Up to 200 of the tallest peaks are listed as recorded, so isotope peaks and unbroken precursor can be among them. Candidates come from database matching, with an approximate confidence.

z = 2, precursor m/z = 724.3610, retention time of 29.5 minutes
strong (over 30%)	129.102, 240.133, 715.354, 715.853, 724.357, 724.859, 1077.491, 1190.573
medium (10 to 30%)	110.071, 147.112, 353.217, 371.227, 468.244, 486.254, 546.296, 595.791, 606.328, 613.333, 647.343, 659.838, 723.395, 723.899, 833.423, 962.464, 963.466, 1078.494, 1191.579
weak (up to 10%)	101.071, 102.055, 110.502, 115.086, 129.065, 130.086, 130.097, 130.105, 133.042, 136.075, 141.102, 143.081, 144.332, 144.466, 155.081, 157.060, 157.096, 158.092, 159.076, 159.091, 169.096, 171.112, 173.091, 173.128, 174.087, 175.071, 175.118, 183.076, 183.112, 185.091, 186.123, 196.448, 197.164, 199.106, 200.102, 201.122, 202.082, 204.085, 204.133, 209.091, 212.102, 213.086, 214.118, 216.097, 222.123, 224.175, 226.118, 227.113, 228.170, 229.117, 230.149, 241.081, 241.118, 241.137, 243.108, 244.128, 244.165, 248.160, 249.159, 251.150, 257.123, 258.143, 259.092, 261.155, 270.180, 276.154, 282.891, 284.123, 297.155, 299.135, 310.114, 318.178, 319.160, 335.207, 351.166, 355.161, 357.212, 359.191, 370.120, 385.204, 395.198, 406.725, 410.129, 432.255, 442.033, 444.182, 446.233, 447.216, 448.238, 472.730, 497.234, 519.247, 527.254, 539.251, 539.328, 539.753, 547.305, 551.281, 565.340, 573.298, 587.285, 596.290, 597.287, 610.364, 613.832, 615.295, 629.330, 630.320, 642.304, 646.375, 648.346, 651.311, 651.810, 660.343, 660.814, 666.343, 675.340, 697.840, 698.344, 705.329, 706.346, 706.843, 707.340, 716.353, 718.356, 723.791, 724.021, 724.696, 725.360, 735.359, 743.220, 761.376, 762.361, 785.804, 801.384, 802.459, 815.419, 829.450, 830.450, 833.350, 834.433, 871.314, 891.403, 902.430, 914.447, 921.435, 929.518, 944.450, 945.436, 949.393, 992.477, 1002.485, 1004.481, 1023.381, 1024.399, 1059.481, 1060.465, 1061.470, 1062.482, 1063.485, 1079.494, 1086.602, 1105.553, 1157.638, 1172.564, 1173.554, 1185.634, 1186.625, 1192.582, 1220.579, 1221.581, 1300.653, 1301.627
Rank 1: EKLDEWTNREK
Chance of being right: 0.99
Other contenders: none
PTMs: none | Formula: C62H98N18O22 | Calculated mass: 1446.7103 Da | Precursor mass error: -2.0 ppm | Bonds covered: 10 of 10 | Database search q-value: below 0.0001 | Protein: Leukocyte elastase inhibitor (SERPINB1, A0A671VW89) | Organism: Sparus aurata | Neutral mass: 1446.707 Da | Residues the ladder does not order: none
Assignments:
m/z 147.112: y_1
m/z 276.154: y_2
m/z 432.255: y_3
m/z 546.296: y_4
m/z 647.343: y_5
m/z 833.423: y_6
m/z 962.464: y_7
m/z 1077.491: y_8
m/z 539.251: y_8++
m/z 1190.573: y_9
m/z 595.791: y_9++
m/z 659.838: y_10++
m/z 258.143: b_2
m/z 371.227: b_3
m/z 486.254: b_4
m/z 615.295: b_5
m/z 1172.564: b_9
m/z 651.311: b_10++
m/z 129.102: y_1-H2O
m/z 130.086: y_1-NH3
m/z 629.330: y_5-H2O
m/z 630.320: y_5-NH3
m/z 815.419: y_6-H2O
m/z 944.450: y_7-H2O
m/z 945.436: y_7-NH3
m/z 472.730: y_7-H2O++
m/z 1059.481: y_8-H2O
m/z 1060.465: y_8-NH3
m/z 1173.554: y_9-NH3
m/z 1300.653: y_10-H2O
m/z 240.133: b_2-H2O
m/z 241.118: b_2-NH3
m/z 353.217: b_3-H2O
m/z 468.244: b_4-H2O
m/z 642.304: b_10-H2O++
m/z 102.055: a_1
m/z 230.149: a_2
m/z 715.354: precursor-H2O++
m/z 724.357: precursor++
m/z 201.122: int(LD-CO)
m/z 216.097: int(TN)
m/z 229.117: int(LD)
m/z 357.212: int(KLD)
m/z 159.091: Imm-W
m/z 130.105: y_1-H2O isotope
m/z 241.137: b_2-H2O isotope
m/z 539.753: y_8++ isotope
m/z 596.290: y_9++ isotope
m/z 648.346: y_5 isotope
m/z 651.810: b_10++ isotope
m/z 660.343: y_10++ isotope
m/z 715.853: precursor-H2O++ isotope
m/z 716.353: precursor-H2O++ 2nd isotope
m/z 724.859: precursor++ isotope
m/z 725.360: precursor++ 2nd isotope
m/z 834.433: y_6 isotope
m/z 963.466: y_7 isotope
m/z 1061.470: y_8-NH3 isotope
m/z 1062.482: y_8-NH3 2nd isotope
m/z 1063.485: y_8-NH3 3rd isotope
m/z 1078.494: y_8 isotope
m/z 1079.494: y_8 2nd isotope
m/z 1191.579: y_9 isotope
m/z 1192.582: y_9 2nd isotope

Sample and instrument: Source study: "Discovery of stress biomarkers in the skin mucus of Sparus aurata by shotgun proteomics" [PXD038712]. Sampled organism(s): Sparus aurata. Recorded for this sample: material: skin mucus; treatment: hypoxia. The protein sample was treated with trypsin for digestion. These spectra were measured on Q Exactive.